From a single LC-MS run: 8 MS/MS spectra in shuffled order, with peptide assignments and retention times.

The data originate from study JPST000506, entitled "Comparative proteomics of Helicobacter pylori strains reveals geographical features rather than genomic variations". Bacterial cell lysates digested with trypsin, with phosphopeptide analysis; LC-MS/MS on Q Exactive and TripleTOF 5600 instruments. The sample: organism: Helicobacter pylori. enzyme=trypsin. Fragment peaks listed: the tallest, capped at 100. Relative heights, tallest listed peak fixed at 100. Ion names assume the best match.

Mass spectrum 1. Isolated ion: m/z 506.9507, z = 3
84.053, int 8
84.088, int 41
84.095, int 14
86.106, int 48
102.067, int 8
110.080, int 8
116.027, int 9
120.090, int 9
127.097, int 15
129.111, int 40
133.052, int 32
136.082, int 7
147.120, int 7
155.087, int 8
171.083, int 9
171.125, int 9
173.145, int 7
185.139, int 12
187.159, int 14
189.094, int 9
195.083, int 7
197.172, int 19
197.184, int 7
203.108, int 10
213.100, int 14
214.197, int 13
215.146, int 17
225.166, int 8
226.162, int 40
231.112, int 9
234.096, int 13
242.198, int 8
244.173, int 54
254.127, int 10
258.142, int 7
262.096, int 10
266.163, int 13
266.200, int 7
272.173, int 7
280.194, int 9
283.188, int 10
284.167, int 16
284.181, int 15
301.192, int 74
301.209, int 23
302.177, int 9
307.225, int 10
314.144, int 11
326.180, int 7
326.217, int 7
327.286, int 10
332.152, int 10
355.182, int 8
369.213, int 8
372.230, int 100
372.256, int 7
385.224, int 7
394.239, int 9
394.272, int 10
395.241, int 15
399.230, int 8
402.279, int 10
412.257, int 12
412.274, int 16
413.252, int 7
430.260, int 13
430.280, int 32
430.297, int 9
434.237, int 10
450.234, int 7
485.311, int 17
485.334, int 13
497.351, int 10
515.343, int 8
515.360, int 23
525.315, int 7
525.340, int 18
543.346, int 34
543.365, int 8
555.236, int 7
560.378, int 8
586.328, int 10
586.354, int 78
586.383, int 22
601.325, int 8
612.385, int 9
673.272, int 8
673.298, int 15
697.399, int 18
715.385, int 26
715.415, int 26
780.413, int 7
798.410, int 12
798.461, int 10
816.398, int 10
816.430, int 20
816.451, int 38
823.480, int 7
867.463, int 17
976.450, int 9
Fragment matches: b5²⁺ (272.173) | y3 (301.192) | y4 (372.230) | b4-H2O (412.257) | b4 (430.260) | y5 (485.311) | b5-H2O (525.340) | b5 (543.346) | y6 (586.354) | y7-H2O (697.399) | y7 (715.385) | y8 (816.451)
Leading candidate: KITSIC[Carbamidomethyl]TETIAGPK (confidence 0.99)
Retention time: 74.0 min

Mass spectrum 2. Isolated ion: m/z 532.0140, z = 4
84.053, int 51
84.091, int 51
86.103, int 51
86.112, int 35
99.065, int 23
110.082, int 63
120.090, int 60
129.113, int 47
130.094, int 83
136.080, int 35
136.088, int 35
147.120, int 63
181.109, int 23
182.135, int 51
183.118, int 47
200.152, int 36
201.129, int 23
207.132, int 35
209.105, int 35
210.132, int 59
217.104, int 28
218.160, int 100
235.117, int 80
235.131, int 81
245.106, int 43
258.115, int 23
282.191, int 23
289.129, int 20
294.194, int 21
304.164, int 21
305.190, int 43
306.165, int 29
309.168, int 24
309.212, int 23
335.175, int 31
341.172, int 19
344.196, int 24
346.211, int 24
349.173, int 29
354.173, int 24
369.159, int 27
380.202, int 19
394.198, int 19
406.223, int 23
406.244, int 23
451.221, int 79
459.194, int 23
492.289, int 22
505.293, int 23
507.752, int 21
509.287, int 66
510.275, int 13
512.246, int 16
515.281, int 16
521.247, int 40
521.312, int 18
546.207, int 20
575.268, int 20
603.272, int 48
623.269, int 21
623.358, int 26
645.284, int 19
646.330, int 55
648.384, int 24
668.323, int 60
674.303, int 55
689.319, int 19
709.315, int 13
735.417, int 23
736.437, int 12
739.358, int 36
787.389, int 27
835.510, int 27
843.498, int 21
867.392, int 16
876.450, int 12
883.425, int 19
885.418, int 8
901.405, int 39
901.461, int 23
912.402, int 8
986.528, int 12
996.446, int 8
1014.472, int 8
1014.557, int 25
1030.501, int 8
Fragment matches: b4 (369.159) | b8²⁺ (394.198) | y4 (406.223) | b9²⁺ (451.221) | b10²⁺ (507.752) | y5 (521.247) | a6 (575.268) | b6 (603.272) | y6 (668.323) | b7 (674.303) | y7 (739.358) | b8 (787.389) | b9-H2O (883.425) | y9-H2O (996.446) | y9 (1014.472)
Leading candidate: GSSHPHALNLPM[Oxidation]QAFDASTK (confidence 0.99)
Retention time: 107.6 min

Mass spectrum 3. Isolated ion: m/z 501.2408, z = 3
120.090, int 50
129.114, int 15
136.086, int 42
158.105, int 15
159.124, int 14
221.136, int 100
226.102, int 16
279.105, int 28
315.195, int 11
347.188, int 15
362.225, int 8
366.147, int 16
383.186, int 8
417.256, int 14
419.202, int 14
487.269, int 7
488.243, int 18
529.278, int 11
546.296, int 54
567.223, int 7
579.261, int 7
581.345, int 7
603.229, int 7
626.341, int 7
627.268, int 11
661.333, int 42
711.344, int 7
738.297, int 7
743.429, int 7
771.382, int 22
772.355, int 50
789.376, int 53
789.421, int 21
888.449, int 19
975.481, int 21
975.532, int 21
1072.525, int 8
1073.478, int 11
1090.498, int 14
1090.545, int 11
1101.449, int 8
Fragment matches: immonium R (129.114) | y3 (417.256) | y8²⁺ (488.243) | y4-NH3 (529.278) | y4 (546.296) | y5 (661.333) | y6-H2O (771.382) | y6-NH3 (772.355) | y6 (789.376) | y7 (888.449) | y8 (975.481) | y9-NH3 (1073.478) | y9 (1090.498)
Leading candidate: TFYDSVQDENKR (confidence 0.99)
Retention time: 58.5 min

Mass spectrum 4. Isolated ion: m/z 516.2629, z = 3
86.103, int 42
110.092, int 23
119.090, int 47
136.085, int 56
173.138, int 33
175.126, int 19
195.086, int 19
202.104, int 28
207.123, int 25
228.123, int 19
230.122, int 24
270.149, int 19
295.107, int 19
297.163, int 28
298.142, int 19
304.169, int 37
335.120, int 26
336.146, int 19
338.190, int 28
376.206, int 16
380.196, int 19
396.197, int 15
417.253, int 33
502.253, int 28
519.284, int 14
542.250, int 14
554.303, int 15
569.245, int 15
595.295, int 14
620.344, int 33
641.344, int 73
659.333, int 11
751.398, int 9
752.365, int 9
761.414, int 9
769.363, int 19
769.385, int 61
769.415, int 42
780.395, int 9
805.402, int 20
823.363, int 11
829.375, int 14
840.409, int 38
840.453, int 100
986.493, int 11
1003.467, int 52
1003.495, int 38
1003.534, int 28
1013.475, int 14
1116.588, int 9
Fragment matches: internal HLE (380.196) | y3 (417.253) | y8²⁺ (502.253) | y4 (554.303) | y5 (641.344) | y11²⁺ (659.333) | y6-H2O (751.398) | y6-NH3 (752.365) | y6 (769.385) | y8 (1003.495) | y9 (1116.588)
Leading candidate: TQNSIYAQSHLER (confidence 0.99)
Retention time: 45.1 min

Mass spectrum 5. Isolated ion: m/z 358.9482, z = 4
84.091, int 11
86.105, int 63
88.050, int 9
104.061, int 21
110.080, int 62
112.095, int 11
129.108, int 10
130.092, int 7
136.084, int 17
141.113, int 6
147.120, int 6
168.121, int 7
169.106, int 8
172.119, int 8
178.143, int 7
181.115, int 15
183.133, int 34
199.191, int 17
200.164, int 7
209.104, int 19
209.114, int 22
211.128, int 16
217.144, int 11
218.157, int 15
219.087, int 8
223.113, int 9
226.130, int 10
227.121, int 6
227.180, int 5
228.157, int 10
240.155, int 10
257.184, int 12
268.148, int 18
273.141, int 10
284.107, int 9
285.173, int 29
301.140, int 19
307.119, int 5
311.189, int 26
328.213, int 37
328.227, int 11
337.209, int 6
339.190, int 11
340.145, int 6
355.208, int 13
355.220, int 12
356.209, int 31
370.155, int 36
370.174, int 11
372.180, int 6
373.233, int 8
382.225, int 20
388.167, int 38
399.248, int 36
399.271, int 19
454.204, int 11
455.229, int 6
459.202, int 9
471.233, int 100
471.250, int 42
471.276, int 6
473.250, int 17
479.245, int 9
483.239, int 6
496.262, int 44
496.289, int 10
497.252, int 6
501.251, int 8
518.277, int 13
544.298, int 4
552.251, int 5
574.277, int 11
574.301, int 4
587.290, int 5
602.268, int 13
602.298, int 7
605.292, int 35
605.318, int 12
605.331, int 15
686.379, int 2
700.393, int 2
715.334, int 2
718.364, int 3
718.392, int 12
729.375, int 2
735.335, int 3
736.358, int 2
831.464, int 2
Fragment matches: y3 (355.208) | b4 (356.209) | b5-NH3 (454.204) | b5 (471.233) | y8-NH3²⁺ (473.250) | y4-NH3 (501.251) | y4 (518.277) | a6 (574.277) | y5-H2O (587.290) | b6 (602.268) | y5 (605.292) | y6 (718.392) | y7 (831.464)
Leading candidate: RAGADMIISYHAK (confidence 0.98)
Retention time: 66.3 min

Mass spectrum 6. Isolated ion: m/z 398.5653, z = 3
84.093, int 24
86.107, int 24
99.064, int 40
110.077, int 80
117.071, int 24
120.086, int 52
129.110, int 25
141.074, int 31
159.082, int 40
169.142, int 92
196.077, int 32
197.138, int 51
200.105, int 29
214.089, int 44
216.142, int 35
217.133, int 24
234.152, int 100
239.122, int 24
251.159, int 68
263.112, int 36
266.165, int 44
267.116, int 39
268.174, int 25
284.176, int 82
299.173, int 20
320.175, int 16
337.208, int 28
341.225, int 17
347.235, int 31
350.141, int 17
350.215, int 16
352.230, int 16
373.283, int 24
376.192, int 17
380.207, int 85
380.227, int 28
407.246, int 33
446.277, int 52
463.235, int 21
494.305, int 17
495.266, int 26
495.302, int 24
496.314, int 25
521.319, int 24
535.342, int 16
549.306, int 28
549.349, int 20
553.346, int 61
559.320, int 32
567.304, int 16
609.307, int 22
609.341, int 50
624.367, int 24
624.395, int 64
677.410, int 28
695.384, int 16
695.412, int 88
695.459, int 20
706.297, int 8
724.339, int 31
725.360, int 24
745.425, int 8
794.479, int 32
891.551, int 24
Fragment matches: y2-H2O (266.165) | y2 (284.176) | y3-NH3 (380.227) | y9²⁺ (446.277) | y5 (553.346) | y6 (624.395) | y7 (695.412) | y8 (794.479) | y9 (891.551)
Leading candidate: GSSAPVAAGVIHK (confidence 0.99)
Retention time: 20.4 min

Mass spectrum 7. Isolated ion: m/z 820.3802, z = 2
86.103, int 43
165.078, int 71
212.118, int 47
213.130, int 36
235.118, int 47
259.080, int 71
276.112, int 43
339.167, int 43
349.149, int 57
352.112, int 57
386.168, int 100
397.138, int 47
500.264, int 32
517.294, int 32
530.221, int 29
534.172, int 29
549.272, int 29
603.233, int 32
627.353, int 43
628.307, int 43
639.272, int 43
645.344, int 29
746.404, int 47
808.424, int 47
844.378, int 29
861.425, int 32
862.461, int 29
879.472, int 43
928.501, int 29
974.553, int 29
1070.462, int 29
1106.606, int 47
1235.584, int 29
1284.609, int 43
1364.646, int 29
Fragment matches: internal NAY (349.149) | internal QQE (386.168) | y4-NH3 (500.264) | y4 (517.294) | y5-H2O (627.353) | y5 (645.344) | y6 (808.424) | y7 (879.472) | y9 (1106.606) | y11 (1364.646)
Leading candidate: M[Oxidation]QEELNAYQQEIK (confidence 0.99)
Retention time: 102.8 min

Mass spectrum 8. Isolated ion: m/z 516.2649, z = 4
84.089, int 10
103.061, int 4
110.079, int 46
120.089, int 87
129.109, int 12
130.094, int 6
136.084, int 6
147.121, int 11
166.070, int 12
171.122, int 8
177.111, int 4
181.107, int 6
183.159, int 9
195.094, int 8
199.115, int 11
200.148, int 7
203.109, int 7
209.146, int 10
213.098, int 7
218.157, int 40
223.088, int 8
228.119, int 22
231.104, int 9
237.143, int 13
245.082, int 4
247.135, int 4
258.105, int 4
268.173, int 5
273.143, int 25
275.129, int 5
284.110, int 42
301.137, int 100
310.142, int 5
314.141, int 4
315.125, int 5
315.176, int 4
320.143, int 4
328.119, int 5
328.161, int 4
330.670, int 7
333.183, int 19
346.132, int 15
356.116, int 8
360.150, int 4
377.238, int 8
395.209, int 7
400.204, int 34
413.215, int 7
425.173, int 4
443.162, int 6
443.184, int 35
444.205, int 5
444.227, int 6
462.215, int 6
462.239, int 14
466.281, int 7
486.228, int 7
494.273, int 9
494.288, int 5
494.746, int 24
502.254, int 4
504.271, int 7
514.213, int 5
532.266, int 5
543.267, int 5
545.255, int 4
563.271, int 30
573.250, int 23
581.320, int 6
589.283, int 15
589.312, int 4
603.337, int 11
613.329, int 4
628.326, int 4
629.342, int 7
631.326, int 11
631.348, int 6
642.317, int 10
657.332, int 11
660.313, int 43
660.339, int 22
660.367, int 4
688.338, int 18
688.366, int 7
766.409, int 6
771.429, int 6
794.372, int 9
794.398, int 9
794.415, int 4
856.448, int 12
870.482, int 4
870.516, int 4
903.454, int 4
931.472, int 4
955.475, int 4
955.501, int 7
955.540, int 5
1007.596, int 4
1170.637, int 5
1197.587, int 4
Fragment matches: b2 (301.137) | y6²⁺ (330.670) | y3 (333.183) | b3 (400.204) | y4-H2O (444.205) | y4 (462.215) | b9²⁺ (494.746) | b10²⁺ (543.267) | y5-H2O (545.255) | y5 (563.271) | b12²⁺ (628.326) | a6 (629.342) | y6-H2O (642.317) | b6 (657.332) | y6 (660.313) | a7 (766.409) | b7 (794.398) | b8 (931.472)
Leading candidate: YHVSGLHHGPIGFPTEDAK (confidence 0.99)
Retention time: 106.4 min